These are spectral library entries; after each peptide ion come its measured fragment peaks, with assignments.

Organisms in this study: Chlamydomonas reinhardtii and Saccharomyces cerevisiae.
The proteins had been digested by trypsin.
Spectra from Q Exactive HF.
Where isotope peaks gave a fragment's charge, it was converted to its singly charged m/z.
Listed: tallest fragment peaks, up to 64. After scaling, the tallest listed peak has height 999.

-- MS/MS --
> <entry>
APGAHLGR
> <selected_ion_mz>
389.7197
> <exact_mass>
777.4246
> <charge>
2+
1. 707.3943;999 y7
2. 630.3182;59
3. 610.3418;439 y6
4. 553.3235;45 y5
5. 482.2849;112 y4
6. 372.1954;43
7. 358.2026;38
8. 345.2280;126 y3
9. 290.1491;31
10. 277.1625;42 y5^2
11. 274.1879;77
12. 241.6456;92 y4^2
13. 232.1404;66 y2
14. 226.1187;87 b3
15. 223.3287;54
16. 215.1406;33
17. 210.0258;101
18. 200.0553;112
19. 198.1247;34 a3
20. 196.0104;27
21. 194.0305;161
22. 192.9992;41
23. 192.0149;260
24. 187.1440;25
25. 178.0535;58
26. 176.0207;134
27. 175.1191;306 y1
28. 175.0726;28
29. 169.0978;71 b2
30. 160.0430;274
31. 159.0763;36
32. 158.0927;41 y1-NH3
33. 155.0818;52 PG internal
34. 153.0041;177
35. 150.9883;30
36. 147.1131;58
37. 143.1185;43
38. 143.0161;45
39. 141.1024;193 a2
40. 134.9933;222
41. 130.0972;25
42. 130.0865;397
43. 129.1025;173
44. 129.0549;37
45. 123.1171;47
46. 122.0815;74
47. 120.0809;79
48. 115.0214;90
49. 112.0874;31 Imm-R-NH3
50. 110.0715;40 Imm-H
51. 103.0394;62
52. 103.0216;29
53. 102.0555;28
54. 101.0714;39
55. 101.0060;55
56. 92.0170;309
57. 86.0970;111 Imm-L/I
58. 85.0113;211
59. 84.0815;149
60. 84.0450;27
61. 74.0608;38
62. 72.0814;90
63. 70.0658;348 Imm-P
64. 60.0563;33
Certainty: 99%